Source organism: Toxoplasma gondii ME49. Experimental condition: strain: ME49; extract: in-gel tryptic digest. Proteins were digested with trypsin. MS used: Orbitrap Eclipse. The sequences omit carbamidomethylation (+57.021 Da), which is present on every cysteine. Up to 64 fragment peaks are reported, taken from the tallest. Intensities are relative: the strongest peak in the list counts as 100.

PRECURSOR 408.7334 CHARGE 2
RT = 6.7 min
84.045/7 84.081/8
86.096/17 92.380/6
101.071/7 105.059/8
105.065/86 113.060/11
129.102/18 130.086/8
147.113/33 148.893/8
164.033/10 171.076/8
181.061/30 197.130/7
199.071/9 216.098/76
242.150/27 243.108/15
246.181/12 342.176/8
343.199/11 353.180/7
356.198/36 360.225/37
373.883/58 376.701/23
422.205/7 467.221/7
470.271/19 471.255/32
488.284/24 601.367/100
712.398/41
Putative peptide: SQIQNVK
Conf.: almost certain
Close rivals: n/a
PTMs: none; Calculated monoisotopic mass: 815.4501 Da; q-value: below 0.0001; Protein: 60S ribosomal protein L13 (RPL13, A0A125YII1); Observed mass: 815.452 Da
Ion assignments: 601.367 (y5+) | 216.098 (b2+) | 712.398 (y6-NH3+) | 360.225 (y3+) | 147.113 (y1+) | 471.255 (y4-NH3+) | 242.150 (int QI) | 488.284 (y4+) | 470.271 (y4-H2O+) | 129.102 (y1-H2O+) | 86.096 (imm L/I) | 243.108 (int QN) | 246.181 (y2+) | 343.199 (y3-NH3+) | 199.071 (b2-NH3+) | 84.081 (imm K-NH3) | 130.086 (y1-NH3+) | 342.176 (int QNV) | 84.045 (imm Q-NH3) | 101.071 (imm Q)